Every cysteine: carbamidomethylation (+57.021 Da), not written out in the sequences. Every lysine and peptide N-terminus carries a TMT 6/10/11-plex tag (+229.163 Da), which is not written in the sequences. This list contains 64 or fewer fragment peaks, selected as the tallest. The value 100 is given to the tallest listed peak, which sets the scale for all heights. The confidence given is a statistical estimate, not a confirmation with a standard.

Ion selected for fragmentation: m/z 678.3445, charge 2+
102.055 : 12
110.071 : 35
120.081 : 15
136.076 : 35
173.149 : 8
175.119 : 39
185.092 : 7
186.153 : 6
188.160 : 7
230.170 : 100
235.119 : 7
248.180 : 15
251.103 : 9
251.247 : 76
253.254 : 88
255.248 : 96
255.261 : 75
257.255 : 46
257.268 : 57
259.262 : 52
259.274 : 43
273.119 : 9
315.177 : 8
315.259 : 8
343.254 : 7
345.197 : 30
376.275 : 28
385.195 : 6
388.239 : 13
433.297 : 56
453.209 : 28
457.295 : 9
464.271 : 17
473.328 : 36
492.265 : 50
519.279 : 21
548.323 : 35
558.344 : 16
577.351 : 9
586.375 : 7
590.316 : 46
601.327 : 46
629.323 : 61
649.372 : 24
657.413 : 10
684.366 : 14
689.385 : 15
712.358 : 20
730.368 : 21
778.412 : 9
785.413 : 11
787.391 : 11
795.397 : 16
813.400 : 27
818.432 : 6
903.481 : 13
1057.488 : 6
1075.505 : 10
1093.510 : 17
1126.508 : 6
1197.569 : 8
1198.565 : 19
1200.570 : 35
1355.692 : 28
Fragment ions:
175.12,y1
453.21,y3
343.25,b1
457.30,b2
558.34,b3
657.41,b4
903.48,b6
273.12,y2-NH3
315.26,a1
136.08,imm(Y)
230.17,whole tag
Candidates:
* LNTVMDYDR: 90%
Theoretical neutral mass: 1354.6754 Da | Mass error: -0.7 ppm | Share of listed intensity explained: 16% | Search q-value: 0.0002 | Order not shown by the fragments: M5-D6, Y7-D8

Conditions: The specimen is from Mytilus galloprovincialis. Cleavage enzyme: trypsin. The spectra were recorded on LTQ Orbitrap Elite.